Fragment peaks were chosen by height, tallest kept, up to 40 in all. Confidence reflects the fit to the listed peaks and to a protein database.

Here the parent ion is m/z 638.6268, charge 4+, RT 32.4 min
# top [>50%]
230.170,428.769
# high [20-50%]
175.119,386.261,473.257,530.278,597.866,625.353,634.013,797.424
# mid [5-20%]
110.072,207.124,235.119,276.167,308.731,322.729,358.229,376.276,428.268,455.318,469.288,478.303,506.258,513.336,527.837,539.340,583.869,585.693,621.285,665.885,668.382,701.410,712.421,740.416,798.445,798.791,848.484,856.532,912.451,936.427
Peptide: [TMT6plex]-GK[TMT6plex]PDVVVK[TMT6plex]EDEEYK[TMT6plex] - confident
Elemental formula: C104[13C]16H195N21[15N]4O34
Theoretical neutral mass: 2550.4716 Da
Error: +2.5 ppm
Explained intensity: 45%
Protein match: Acetyl-CoA acetyltransferase, mitochondrial (Acat1, Q8QZT1)
Residues: 241-254
Protein's organism: Mus musculus
Labelled peaks:
- tag ion, 230.170
- b(2)^2, 322.729
- y(1), 376.276
- b(4)^2, 428.769
- b(5)^2, 478.303
- b(6)^2, 527.837
- y(2), 539.340
- b(10)^3, 585.693
- y(3), 668.382
- y(8)-H2O^2, 740.416
- y(4), 797.424
- y(10)^2, 848.484
- b(4), 856.532
- y(5), 912.451

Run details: The sample analysed here came from Mus musculus. Sample details: strain: C57BL/6 background; material: tibialis anterior muscle; health: mixed: healthy and Duchenne muscular dystrophy models; time: 80 weeks of age; multiplexed genotypes: wild type, mdx, mdx52 (3 mice each); fraction: IEF fraction 61. The enzyme used for digestion was trypsin. Acquisition: HCD on Q Exactive.